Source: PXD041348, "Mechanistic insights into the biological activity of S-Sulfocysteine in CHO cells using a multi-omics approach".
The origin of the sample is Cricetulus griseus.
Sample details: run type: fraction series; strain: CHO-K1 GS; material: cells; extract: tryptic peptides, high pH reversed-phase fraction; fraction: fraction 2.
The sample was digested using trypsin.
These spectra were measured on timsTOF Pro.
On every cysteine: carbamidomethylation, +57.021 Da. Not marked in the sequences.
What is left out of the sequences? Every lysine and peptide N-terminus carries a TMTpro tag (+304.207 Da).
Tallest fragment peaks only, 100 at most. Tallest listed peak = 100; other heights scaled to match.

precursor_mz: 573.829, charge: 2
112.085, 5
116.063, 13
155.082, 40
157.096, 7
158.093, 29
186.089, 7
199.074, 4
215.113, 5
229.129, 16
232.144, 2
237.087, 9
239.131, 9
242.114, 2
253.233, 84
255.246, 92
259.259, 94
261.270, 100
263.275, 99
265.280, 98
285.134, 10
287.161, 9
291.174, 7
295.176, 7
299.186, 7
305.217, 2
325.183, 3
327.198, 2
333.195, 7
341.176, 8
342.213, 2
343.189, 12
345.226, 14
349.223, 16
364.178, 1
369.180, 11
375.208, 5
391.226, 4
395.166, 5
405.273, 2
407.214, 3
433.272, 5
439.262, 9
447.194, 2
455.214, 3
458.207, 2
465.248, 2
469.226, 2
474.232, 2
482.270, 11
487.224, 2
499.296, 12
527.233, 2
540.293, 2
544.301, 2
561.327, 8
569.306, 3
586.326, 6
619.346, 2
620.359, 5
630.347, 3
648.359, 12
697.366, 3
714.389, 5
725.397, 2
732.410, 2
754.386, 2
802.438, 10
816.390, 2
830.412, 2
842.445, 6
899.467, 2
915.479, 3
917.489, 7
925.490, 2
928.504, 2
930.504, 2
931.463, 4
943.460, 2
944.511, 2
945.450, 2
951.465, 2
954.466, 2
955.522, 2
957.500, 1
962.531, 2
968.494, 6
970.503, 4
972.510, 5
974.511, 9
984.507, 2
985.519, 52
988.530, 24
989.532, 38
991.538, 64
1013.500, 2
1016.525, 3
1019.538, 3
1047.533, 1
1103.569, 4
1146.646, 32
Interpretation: QQSPGLGR, possible, 60%; or something else, possible, 40%
Fragment annotation:
y2+: 232.144
y3+: 345.226
y5+: 499.296
y6+: 586.326
y7+: 714.389
b1+: 433.272
b2+: 561.327
b3+: 648.359
b5+: 802.438
y1-NH3+: 158.093
y2-NH3+: 215.113
y5-NH3+: 482.270
y6-NH3+: 569.306
y7-NH3+: 697.366
b2-NH3+: 544.301
b3-H2O+: 630.347
b7-NH3+: 955.522
a1+: 405.273
a3+: 620.359
precursor+: 1146.646
imm. R-NH3: 112.085